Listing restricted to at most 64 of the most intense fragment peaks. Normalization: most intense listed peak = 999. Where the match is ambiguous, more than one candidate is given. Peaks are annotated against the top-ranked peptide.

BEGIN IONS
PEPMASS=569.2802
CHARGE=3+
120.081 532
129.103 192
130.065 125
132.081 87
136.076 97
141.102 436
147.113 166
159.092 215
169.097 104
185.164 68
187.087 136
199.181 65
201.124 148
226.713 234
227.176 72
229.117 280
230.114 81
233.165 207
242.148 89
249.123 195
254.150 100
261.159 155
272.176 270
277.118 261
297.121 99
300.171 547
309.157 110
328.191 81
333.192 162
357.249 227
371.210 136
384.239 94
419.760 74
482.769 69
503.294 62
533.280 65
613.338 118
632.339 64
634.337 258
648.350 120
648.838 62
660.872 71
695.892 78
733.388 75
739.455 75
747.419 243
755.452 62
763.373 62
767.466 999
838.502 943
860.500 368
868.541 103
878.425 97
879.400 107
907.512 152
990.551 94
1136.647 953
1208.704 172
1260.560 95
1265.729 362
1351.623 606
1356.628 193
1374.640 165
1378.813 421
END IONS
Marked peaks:
  147.11 y1 +K
  333.19 y2 +W
  503.29 y4 +AV
  632.34 y5 +E
  763.37 y6 +M
  1374.64 y12
  261.16 b2 +IF
  129.10 y1-18
  1260.56 y11-17
  1356.63 b13-17
  233.17 a2
  120.08 imm. F
  159.09 imm. W
Peptide: IFAPPNTSDMEAVWK 0.95
Modifications: none
Mass error: +0.4 ppm
Explained intensity: 17%
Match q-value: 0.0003
Protein match: Vesicle-associated membrane protein-associated protein A (VAPA, Q9P0L0)
Termini: one end was not made by the enzyme
Order not fixed by the main ion series: I1-F2, P4-D9, A12-V13

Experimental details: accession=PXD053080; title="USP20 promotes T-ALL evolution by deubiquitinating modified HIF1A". Organism: Homo sapiens. Sample details: material: cell lysate immunoprecipitate; genotype: USP20-Flag overexpression; treatment: anti-Flag (USP20-Flag) pull-down. Cleavage enzyme: trypsin. MS/MS acquired on Orbitrap Exploris 480. The peak lists were processed by MaxQuant, which moves fragments of known charge to their 1+ m/z.